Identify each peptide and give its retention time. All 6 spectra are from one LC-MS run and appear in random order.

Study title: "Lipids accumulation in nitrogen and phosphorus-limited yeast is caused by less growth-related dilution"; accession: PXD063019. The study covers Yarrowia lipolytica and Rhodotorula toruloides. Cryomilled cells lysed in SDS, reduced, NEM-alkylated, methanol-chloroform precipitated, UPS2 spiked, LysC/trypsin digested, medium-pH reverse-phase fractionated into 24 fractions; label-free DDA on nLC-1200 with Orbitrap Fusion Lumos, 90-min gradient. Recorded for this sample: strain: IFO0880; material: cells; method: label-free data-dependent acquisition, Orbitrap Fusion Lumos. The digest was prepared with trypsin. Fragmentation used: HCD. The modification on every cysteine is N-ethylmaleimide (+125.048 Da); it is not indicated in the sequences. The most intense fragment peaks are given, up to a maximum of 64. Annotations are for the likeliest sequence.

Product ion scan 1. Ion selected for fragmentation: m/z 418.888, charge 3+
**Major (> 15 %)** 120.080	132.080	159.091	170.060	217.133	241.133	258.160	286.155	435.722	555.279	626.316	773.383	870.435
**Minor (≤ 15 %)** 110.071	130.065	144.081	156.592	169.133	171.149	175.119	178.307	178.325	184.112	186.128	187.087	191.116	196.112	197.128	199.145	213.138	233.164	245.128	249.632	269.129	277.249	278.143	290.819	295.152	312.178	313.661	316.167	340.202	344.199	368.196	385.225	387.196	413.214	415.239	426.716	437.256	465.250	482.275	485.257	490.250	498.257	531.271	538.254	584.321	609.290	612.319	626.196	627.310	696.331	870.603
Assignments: 175.119 [y1+ +R] | 312.178 [y2+ +H] | 156.592 [y2++] | 498.257 [y3+ +W] | 249.632 [y3++] | 555.279 [y4+ +G] | 278.143 [y4++] | 626.316 [y5+ +A] | 313.661 [y5++] | 773.383 [y6+ +F] | 387.196 [y6++] | 870.435 [y7+ +P] | 435.722 [y7++] | 290.819 [y7+++] | 485.257 [y8++ +V] | 286.155 [b2+ +WV] | 385.225 [b3+ +V] | 482.275 [b4+ +P] | 295.152 [y2-NH3+] | 538.254 [y4-NH3+] | 609.290 [y5-NH3+] | 258.160 [a2+] | 413.214 [p-NH3+++] | 169.133 [internal VP-CO] | 171.149 [internal VV-CO] | 197.128 [internal VP] | 199.145 [internal VV] | 217.133 [internal PF-CO] | 245.128 [internal PF] | 316.167 [internal PFA] | 344.199 [internal VPF] | 110.071 [imm H] | 120.080 [imm F] | 159.091 [imm W]
Putative peptide: WVVPFAGWHR, very strong
Retention time: 71.9 min

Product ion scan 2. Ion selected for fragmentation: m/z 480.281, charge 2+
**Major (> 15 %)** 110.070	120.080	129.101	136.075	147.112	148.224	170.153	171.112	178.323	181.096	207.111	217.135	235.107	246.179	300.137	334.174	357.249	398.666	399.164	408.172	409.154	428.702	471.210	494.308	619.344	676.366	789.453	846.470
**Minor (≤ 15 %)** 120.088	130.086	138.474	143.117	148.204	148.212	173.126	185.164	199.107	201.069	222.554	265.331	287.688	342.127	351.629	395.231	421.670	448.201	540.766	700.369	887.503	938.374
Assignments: 147.112 [y1+ +K] | 357.249 [y3+ +PL] | 619.344 [y5+ +FD] | 676.366 [y6+ +G] | 789.453 [y7+ +L] | 395.231 [y7++] | 846.470 [y8+ +G] | 171.112 [b2+ +LG] | 700.369 [b7+] | 129.101 [y1-H2O+] | 130.086 [y1-NH3+] | 143.117 [a2+] | 120.080 [imm F]
Putative peptide: LGLGFDPLK, very strong
Retention time: 72.0 min

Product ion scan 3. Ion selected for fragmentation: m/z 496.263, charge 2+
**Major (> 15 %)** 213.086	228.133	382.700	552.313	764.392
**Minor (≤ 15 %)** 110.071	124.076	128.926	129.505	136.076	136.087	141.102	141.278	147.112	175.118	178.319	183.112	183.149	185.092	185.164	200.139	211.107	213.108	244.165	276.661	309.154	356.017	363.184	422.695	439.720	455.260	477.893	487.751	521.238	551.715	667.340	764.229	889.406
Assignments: 147.112 [y1+ +K] | 244.165 [y2+ +P] | 455.260 [y4+ +PN] | 552.313 [y5+ +P] | 276.661 [y5++] | 667.340 [y6+ +D] | 764.392 [y7+ +P] | 382.700 [y7++] | 439.720 [y8++ +N] | 228.133 [b2+ +IN] | 211.107 [b2-NH3+] | 200.139 [a2+] | 487.751 [p-NH3++] | 185.092 [internal PD-CO] | 213.086 [internal PD] | 309.154 [internal PPN] | 521.238 [internal PDPPN]
Putative peptide: INPDPPNPK, very strong
Retention time: 24.9 min

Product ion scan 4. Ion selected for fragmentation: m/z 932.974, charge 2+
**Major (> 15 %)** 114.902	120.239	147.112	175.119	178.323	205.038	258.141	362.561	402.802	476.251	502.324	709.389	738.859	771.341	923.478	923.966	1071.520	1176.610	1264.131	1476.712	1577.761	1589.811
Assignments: 147.112 [y1+ +K] | 502.324 [y4+ +LIE] | 923.478 [y7+ +EYE] | 709.389 [y11++] | 1071.520 [b9+] | 1476.712 [b12+ +YEL] | 738.859 [b12++] | 1589.811 [b13+ +I] | 258.141 [y2-H2O+] | 923.966 [p-H2O++]
Putative peptide: NAFDQRPLEYELIEK, very strong
Retention time: 62.4 min

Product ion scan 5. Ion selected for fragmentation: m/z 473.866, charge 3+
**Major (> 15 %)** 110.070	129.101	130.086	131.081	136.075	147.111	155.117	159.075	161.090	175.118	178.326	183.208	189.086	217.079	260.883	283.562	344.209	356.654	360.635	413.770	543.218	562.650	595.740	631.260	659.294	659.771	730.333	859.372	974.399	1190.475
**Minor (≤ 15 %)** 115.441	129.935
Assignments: 147.111 [y1+ +K] | 659.294 [y4+ +CHF] | 730.333 [y5+ +A] | 859.372 [y6+ +E] | 974.399 [y7+ +D] | 1190.475 [y9+ +SE] | 595.740 [y9++] | 631.260 [y10++ +A] | 659.771 [y11++ +G] | 159.075 [b2+ +TG] | 129.101 [y1-H2O+] | 130.086 [y1-NH3+] | 543.218 [y8-H2O++] | 131.081 [a2+] | 189.086 [internal SE-CO] | 217.079 [internal SE] | 110.070 [imm H]
Putative peptide: TGASEDEACHFK, very strong
Retention time: 32.8 min

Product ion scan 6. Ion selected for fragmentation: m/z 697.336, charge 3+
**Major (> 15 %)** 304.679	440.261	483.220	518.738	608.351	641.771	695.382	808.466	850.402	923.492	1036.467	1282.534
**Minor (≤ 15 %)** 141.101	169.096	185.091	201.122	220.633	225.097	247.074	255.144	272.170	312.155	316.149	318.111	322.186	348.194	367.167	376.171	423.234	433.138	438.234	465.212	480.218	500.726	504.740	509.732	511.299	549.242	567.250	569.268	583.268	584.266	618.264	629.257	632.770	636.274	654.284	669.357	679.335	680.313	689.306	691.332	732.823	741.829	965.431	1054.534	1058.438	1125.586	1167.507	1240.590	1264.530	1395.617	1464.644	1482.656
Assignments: 272.170 [y2+ +PR] | 440.261 [y4+ +PA] | 220.633 [y4++] | 511.299 [y5+ +A] | 608.351 [y6+ +P] | 304.679 [y6++] | 695.382 [y7+ +S] | 348.194 [y7++] | 808.466 [y8+ +I] | 923.492 [y9+ +D] | 1054.534 [y10+ +M] | 1240.590 [y12+ +DA] | 225.097 [b2+ +SH] | 480.218 [b5+ +GPT] | 567.250 [b6+ +S] | 654.284 [b7+ +S] | 376.171 [b8++ +P] | 850.402 [b9+ +V] | 965.431 [b10+ +D] | 483.220 [b10++] | 1036.467 [b11+ +A] | 518.738 [b11++] | 1167.507 [b12+ +M] | 1282.534 [b13+ +D] | 641.771 [b13++] | 1395.617 [b14+ +I] | 1482.656 [b15+ +S] | 741.829 [b15++] | 255.144 [y2-NH3+] | 423.234 [y4-NH3+] | 549.242 [b6-H2O+] | 636.274 [b7-H2O+] | 367.167 [b8-H2O++] | 509.732 [b11-H2O++] | 1264.530 [b13-H2O+] | 632.770 [b13-H2O++] | 689.306 [b14-H2O++] | 1464.644 [b15-H2O+] | 732.823 [b15-H2O++] | 691.332 [p-H2O+++] | 141.101 [internal PA-CO] | 169.096 [internal PA] | 185.091 [internal SP] | 201.122 [internal IS] | 247.074 [internal MD] | 312.155 [internal PVD] | 316.149 [internal DIS] | 318.111 [internal DAM] | 433.138 [internal DAMD] | 629.257 [internal PVDAMD]
Putative peptide: SHGPTSSPVDAMDISPAPAPR, very strong
Retention time: 51.7 min